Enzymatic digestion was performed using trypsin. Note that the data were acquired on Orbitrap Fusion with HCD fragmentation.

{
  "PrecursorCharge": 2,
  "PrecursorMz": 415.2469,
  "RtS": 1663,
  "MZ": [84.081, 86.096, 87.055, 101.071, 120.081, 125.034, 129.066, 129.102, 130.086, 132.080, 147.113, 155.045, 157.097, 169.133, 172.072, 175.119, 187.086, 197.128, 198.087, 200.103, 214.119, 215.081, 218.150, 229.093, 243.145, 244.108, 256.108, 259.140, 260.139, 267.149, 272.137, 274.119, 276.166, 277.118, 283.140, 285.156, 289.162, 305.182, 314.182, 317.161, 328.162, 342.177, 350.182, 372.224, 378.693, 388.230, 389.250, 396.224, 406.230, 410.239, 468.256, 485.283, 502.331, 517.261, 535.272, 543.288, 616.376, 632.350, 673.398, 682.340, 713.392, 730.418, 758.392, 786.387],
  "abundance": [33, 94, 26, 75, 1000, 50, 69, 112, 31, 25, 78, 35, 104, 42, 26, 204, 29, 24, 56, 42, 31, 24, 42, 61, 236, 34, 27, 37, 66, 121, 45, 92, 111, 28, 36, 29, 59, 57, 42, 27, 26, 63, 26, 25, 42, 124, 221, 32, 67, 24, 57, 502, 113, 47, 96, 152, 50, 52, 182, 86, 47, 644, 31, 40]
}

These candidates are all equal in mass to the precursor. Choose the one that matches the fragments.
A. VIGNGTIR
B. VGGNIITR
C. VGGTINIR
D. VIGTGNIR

B fits best.

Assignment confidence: 0.99
Labelled peaks:
730.418 y7
389.250 y3
175.119 y1
673.398 y6
502.331 y4
129.102 a2
276.166 y2
157.097 b2
86.096 imm. L/I
342.177 int(GGNI)
229.093 int(GGN)
616.376 y5
713.392 y7-NH3
259.140 y2-NH3
214.119 b3
285.156 int(GNI)
328.162 b4
87.055 imm. N
372.224 y3-NH3